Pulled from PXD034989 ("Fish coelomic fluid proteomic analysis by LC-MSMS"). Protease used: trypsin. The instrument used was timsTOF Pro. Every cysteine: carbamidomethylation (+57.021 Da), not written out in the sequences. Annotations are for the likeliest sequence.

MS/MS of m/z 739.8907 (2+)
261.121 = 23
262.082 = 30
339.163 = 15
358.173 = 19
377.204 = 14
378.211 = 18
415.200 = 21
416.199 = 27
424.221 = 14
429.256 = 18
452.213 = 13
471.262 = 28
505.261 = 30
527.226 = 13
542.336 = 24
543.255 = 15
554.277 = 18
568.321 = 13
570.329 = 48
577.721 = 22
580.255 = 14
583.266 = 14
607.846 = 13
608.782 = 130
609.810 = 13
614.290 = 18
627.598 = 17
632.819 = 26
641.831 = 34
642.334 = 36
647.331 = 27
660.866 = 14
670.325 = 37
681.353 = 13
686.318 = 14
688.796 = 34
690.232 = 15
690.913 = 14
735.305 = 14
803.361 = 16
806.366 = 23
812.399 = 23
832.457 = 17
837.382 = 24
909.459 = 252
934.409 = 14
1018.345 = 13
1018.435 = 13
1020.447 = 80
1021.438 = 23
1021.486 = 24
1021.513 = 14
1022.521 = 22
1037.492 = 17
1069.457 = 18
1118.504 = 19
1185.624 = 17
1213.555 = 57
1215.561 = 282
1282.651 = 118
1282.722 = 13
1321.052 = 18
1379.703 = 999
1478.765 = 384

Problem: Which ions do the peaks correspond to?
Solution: y7 812.399, y8 +P 909.459, y11 +PYL 1282.651, y11^2 641.831, y12 +P 1379.703, b5 570.329, y11-18^2 632.819, y12-18^2 681.353, a5 542.336, precursor 1478.765, int PY 261.121, int PPY 358.173, int PPYL 471.262, y11^2 iso1 642.334

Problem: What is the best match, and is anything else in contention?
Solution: VPPYLPNAHLSDR (very strong, 99%)

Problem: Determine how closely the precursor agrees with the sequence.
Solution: The calculated m/z comes out at 739.8912, for an error of -0.6 ppm.

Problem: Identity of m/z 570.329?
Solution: The signal at m/z 570.329 is annotated b5: the first 5 residues (VPPYL), charge 1+.